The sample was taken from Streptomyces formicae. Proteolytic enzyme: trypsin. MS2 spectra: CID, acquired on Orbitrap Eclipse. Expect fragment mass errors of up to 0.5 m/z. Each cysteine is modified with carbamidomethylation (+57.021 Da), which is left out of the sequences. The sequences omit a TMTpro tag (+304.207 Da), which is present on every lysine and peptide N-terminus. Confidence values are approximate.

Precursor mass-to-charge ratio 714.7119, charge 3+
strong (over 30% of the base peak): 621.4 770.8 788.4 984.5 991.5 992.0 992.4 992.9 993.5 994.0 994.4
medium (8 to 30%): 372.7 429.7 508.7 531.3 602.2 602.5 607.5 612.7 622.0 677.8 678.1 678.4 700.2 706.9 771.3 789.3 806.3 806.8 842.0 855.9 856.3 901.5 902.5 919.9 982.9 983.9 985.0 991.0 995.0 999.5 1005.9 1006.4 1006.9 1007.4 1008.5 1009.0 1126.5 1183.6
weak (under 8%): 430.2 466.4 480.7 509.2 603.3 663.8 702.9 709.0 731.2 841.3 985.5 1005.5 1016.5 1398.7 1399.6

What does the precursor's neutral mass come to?
By the relation M = (m/z − 1.00728) × 3, M is 2141.114 Da.

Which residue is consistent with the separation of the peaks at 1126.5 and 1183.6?
Gap 57.1: glycine (G), residue mass 57.0.

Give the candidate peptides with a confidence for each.
#1 RPGENTGPQLGEAVQER: 99%

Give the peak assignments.
y7 788.4 | b16++ 984.5 | b9++ 621.4 | b12++ 770.8 | b10++ 677.8 | b13++ 806.3 | y13++ 700.2 | b14++ 855.9 | y8 901.5 | y10 1126.5 | y7 isotope 789.3 | b4++ 372.7 | y5 602.2 | b7-NH3 999.5 | b7++ 508.7 | y8 isotope 902.5 | y11 1183.6 | b11++ 706.9 | b15++ 919.9 | b5++ 429.7 | y4 531.3 | y13 1398.7 | y6 731.2 | precursor-H2O+++ 709.0 | b7 1016.5 | y13 isotope 1399.6